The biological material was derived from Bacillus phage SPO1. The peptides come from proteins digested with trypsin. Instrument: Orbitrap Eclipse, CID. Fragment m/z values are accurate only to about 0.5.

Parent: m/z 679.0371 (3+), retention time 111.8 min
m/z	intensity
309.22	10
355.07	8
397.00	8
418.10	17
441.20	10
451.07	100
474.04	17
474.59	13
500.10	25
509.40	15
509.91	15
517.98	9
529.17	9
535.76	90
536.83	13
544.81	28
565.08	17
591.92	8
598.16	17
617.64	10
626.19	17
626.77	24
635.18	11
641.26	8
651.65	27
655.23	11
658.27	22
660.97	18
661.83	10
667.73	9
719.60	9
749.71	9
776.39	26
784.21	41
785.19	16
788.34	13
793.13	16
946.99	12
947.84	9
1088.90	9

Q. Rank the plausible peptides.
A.
#1 [TMTpro]-GEALIQTAYGEM[Oxidation]K[TMTpro]: 0.99

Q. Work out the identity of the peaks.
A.
451.07  y(1)
474.04  y(5)^2+ or b(2)-17
500.10  b(7)-18^2+
509.91  y(6)^2+
535.76  b(8)-18^2+
544.81  b(8)^2+
598.16  y(2)
626.19  b(9)^2+
655.23  b(10)^2+
784.21  y(4)
785.19  y(4) isotope
788.34  b(5)